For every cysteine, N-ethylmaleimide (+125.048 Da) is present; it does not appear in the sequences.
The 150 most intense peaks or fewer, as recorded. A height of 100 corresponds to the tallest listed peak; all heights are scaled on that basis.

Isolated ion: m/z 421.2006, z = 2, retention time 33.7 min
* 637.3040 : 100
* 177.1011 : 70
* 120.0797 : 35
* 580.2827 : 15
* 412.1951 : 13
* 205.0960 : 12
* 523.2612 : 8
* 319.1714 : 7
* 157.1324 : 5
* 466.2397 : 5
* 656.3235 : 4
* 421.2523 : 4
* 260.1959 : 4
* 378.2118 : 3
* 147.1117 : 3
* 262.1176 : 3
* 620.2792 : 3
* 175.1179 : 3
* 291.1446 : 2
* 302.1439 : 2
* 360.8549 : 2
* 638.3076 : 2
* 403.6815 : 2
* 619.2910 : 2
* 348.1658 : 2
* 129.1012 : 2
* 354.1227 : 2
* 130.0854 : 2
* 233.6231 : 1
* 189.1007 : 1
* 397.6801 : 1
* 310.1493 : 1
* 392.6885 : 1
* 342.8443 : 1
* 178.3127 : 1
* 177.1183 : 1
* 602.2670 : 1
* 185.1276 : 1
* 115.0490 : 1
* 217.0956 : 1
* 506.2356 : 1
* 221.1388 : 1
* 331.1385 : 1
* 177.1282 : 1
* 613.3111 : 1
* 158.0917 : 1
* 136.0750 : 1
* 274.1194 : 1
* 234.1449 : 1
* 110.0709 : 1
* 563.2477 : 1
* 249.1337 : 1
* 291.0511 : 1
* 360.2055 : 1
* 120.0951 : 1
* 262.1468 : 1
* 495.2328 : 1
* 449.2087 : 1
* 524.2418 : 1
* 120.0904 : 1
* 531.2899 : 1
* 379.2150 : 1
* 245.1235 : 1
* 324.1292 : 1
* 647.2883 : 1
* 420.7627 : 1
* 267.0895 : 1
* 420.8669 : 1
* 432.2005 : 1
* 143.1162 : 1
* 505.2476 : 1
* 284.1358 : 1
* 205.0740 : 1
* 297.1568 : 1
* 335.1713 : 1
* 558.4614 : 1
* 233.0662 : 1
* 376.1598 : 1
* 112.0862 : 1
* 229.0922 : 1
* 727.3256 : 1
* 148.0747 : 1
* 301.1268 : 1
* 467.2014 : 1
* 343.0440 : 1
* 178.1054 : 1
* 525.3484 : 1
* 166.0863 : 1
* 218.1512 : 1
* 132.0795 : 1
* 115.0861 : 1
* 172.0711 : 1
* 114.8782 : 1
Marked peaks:
  112.0862 immonium R-NH3
  115.0490 int. GG
  120.0797 immonium F
  158.0917 y1-NH3
  172.0711 int. GGG
  175.1179 y1
  177.1011 a2
  178.1054 a2 13C
  205.0960 b2
  233.6231 y4^2+
  245.1235 y2-NH3
  262.1176 b3
  262.1468 y2
  301.1268 b4-H2O
  302.1439 y3-NH3
  310.1493 y7-H2O^2+
  319.1714 y3
  348.1658 a5
  376.1598 b5
  392.6885 y8^2+
  412.1951 precursor-H2O^2+
  449.2087 y4-NH3
  466.2397 y4
  505.2476 y5-H2O
  506.2356 y5-NH3
  523.2612 y5
  580.2827 y6
  619.2910 y7-H2O
  620.2792 y7-NH3
  637.3040 y7
  638.3076 y7 13C
Suggested sequence: GFGGGFGSR [firm]
PTMs: none
Formula: C37H52N12O11
Theoretical neutral mass: 840.3879 Da
Error: -1.4 ppm
Protein: BY PROTMAP: gi|472581792|gb|EMS19507.1| translation initiation factor eIF-4B [Rhodosporidium toruloides NP11] gi|647402528|emb|CDR48761.1| RHTO0S20e00826g1_1 [Rhodosporidium toruloides] (FGENESH: predicted gene_15.31, A0A0K3CMK3)
Location: 325-333
Taxon: Rhodotorula toruloides

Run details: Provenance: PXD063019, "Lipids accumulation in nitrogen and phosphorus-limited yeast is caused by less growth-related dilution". Species listed for the study: Yarrowia lipolytica and Rhodotorula toruloides. Sample conditions: strain: IFO0880; material: cells; method: label-free data-dependent acquisition, Orbitrap Fusion Lumos. The protease here was trypsin. Fragmented by HCD.